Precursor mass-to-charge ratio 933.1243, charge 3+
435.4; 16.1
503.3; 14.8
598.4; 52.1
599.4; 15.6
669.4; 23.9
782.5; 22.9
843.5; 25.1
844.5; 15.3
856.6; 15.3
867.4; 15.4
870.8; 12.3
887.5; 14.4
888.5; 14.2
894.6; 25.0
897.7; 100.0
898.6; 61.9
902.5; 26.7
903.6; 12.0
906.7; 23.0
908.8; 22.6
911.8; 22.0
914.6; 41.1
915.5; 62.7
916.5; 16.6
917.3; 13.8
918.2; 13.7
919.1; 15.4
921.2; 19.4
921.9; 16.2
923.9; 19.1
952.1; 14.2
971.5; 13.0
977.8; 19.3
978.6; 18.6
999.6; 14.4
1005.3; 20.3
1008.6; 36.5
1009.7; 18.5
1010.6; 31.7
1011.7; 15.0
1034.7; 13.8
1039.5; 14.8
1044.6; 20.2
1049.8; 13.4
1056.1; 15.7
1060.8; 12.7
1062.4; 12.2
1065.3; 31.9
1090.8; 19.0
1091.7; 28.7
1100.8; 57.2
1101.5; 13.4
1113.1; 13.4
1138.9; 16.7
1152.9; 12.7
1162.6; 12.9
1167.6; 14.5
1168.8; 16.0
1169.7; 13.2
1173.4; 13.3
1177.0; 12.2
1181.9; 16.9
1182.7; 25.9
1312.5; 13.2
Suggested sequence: FLDKLPEPVEEEDDMLDLAYFLR
Reliability: 99%
PTMs: none
Molecular formula: C128H193N27O41S
Calculated mass: 2796.3568 Da
Matched intensity: 42%
Backbone bonds with an ion: 9 of 22
Precursor neutral mass: 2796.351 Da
Ion assignments:
435.4; 16.1 [y3]
503.3; 14.8 [unknown]
598.4; 52.1 [y4]
599.4; 15.6 [unknown]
669.4; 23.9 [y5]
782.5; 22.9 [y6]
843.5; 25.1 [b7]
844.5; 15.3 [b7 isotope]
856.6; 15.3 [unknown]
867.4; 15.4 [unknown]
870.8; 12.3 [unknown]
887.5; 14.4 [unknown]
888.5; 14.2 [unknown]
894.6; 25.0 [b15^2]
897.7; 100.0 [y7]
898.6; 61.9 [y7 isotope]
902.5; 26.7 [unknown]
903.6; 12.0 [unknown]
906.7; 23.0 [unknown]
908.8; 22.6 [unknown]
911.8; 22.0 [unknown]
914.6; 41.1 [unknown]
915.5; 62.7 [unknown]
916.5; 16.6 [unknown]
917.3; 13.8 [unknown]
918.2; 13.7 [unknown]
919.1; 15.4 [unknown]
921.2; 19.4 [unknown]
921.9; 16.2 [unknown]
923.9; 19.1 [unknown]
952.1; 14.2 [unknown]
971.5; 13.0 [unknown]
977.8; 19.3 [unknown]
978.6; 18.6 [unknown]
999.6; 14.4 [b17-H2O^2]
1005.3; 20.3 [unknown]
1008.6; 36.5 [b17^2]
1009.7; 18.5 [unknown]
1010.6; 31.7 [y8]
1011.7; 15.0 [y8 isotope]
1034.7; 13.8 [unknown]
1039.5; 14.8 [unknown]
1044.6; 20.2 [unknown]
1049.8; 13.4 [unknown]
1056.1; 15.7 [b18-H2O^2]
1060.8; 12.7 [unknown]
1062.4; 12.2 [unknown]
1065.3; 31.9 [b18^2]
1090.8; 19.0 [unknown]
1091.7; 28.7 [unknown]
1100.8; 57.2 [b19^2]
1101.5; 13.4 [unknown]
1113.1; 13.4 [unknown]
1138.9; 16.7 [unknown]
1152.9; 12.7 [unknown]
1162.6; 12.9 [unknown]
1167.6; 14.5 [unknown]
1168.8; 16.0 [b10]
1169.7; 13.2 [b10 isotope]
1173.4; 13.3 [unknown]
1177.0; 12.2 [unknown]
1181.9; 16.9 [unknown]
1182.7; 25.9 [unknown]
1312.5; 13.2 [b22^2]

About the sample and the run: The sample is from Magallana gigas. Digestion protease: trypsin. Fragments were measured at unit resolution, so match them within 0.5 m/z.